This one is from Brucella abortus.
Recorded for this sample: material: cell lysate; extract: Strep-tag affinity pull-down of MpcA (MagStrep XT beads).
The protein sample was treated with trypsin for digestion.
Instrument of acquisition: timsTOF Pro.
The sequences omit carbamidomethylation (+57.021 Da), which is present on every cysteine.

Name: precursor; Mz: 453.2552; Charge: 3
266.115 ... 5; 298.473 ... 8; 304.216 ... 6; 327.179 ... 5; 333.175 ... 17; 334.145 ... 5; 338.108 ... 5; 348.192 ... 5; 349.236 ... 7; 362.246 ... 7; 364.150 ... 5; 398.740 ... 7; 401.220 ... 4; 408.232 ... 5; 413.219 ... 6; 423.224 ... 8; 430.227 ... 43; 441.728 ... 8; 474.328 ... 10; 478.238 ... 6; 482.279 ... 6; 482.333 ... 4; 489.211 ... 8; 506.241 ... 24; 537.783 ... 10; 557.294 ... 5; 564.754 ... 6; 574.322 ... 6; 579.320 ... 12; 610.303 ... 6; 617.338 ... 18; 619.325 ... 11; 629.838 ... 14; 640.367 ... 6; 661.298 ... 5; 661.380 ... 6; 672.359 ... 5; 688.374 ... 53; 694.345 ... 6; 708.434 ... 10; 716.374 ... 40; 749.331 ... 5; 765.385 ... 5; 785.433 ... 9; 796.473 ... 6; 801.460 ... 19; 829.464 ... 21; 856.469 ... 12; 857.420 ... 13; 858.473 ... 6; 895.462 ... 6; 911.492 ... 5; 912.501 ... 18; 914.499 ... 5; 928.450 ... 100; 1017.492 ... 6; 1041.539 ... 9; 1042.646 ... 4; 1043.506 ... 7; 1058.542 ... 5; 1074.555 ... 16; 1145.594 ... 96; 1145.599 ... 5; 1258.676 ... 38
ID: VIAYDRPIPDAK (99%)
Chemical formula: C62H100N16O18
Bond coverage: 9 of 11
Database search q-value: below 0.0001
Protein: Hypothetical sugar ABC transporter periplasmic sugar-binding protein (BruAb2_0915, Q576Y3)
Protein's organism: Brucella abortus
Fragment ions:
333.175 → y3
430.227 → y4
640.367 → y6
796.473 → y7
398.740 → y7²⁺
911.492 → y8
1074.555 → y9
537.783 → y9²⁺
1145.594 → y10
1258.676 → y11
629.838 → y11²⁺
408.232 → b7²⁺
348.192 → internal-IAY
423.224 → internal-PIPD